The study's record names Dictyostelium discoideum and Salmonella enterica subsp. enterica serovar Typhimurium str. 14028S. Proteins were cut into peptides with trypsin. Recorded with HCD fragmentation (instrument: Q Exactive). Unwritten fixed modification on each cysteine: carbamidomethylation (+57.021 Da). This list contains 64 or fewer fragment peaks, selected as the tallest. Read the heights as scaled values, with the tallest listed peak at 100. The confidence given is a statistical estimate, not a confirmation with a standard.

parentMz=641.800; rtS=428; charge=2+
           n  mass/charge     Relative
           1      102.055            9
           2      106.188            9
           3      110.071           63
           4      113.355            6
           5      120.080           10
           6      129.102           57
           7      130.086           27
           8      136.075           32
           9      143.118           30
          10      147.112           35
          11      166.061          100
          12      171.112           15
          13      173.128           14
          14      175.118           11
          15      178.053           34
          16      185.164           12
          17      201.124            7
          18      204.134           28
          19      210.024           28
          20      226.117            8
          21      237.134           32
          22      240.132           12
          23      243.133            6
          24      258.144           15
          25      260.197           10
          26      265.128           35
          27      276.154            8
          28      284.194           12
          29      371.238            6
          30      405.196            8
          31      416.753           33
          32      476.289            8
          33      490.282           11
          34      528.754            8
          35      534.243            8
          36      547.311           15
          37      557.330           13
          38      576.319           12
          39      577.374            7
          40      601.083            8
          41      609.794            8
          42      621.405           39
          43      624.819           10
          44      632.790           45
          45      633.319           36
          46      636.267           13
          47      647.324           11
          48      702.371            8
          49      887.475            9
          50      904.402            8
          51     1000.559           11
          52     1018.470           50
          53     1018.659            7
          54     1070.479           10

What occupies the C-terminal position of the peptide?
Lysine (K).

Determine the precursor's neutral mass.
The neutral mass is 1281.585 Da, from (m/z − 1.00728) × 2.

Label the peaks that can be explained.
147.112 = y1 +K, 276.154 = y2 +E, 405.196 = y3 +E, 534.243 = y4 +E, 647.324 = y5 +L, 1018.470 = y8 +NEQ, 166.061 = b1 +[+27.9949]-H, 265.128 = b2 +V, 636.267 = b5 +NEQ, 129.102 = y1-H2O, 130.086 = y1-NH3, 258.144 = y2-H2O, 237.134 = a2, 632.790 = precursor-H2O^2, 243.133 = int LE, 102.055 = imm(E), 110.071 = imm(H)

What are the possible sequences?
[+27.9949]-HVNEQLEEEK - 85%; something unlisted - 15%

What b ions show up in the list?
b1, b2 and b5.

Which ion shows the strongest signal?
At m/z 166.061 the ion is b1, which denotes the first residue (H), charge 1+.

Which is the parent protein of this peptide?
Myosin-2 heavy chain (mhcA, P08799, Dictyostelium discoideum), residues 1294 to 1303.